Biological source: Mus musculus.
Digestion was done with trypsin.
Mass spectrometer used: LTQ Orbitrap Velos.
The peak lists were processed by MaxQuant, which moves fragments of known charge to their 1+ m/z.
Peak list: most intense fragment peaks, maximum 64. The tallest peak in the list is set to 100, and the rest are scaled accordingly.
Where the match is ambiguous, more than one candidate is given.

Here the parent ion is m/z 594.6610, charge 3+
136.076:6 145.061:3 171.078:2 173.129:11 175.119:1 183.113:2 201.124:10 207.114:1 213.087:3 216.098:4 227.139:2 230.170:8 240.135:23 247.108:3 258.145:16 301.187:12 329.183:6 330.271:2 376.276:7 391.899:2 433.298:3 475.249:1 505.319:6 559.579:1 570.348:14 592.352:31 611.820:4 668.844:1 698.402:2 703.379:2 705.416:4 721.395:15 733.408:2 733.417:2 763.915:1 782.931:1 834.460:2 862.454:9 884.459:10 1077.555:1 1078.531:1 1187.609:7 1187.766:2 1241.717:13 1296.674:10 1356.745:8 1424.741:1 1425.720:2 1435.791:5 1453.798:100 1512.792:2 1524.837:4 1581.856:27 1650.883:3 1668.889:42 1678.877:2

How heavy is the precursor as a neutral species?
Multiplying (m/z − 1.00728) by 3 gives a neutral mass of 1780.961 Da.

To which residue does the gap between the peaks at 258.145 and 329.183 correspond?
Here the gap is 71.038, a match for alanine (A) with its residue mass of 71.037.

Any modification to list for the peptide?
Affirmative: a TMT 6/10/11-plex tag on K7 and a TMT 6/10/11-plex tag on K12.

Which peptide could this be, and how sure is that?
ISGAPDK[+229.1629]YESEK[+229.1629]
Assignment confidence: secure

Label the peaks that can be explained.
Y immonium at 136.08, internal SG at 145.06, a2 at 173.13, b2-H2O at 183.11, b2 at 201.12, internal PD at 213.09, internal SGA at 216.10, tag ion at 230.17, b3-H2O at 240.14, b3 at 258.15, a4 at 301.19, b4 at 329.18, y1 at 376.28, y2 at 505.32, internal PDK[+229.1629] at 570.35, y3 at 592.35, y4-H2O at 703.38, y4 at 721.40, internal PDK[+229.1629]Y at 733.41, internal PDK[+229.1629]YE at 862.45, y5 at 884.46, y6 at 1241.72, y7 at 1356.75, y8-H2O at 1435.79, y8 at 1453.80, y9 at 1524.84, y10 at 1581.86, y11-H2O at 1650.88, y11 at 1668.89

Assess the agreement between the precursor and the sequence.
The theoretical value, m/z 594.6610, yields a relative error of -0.1 ppm.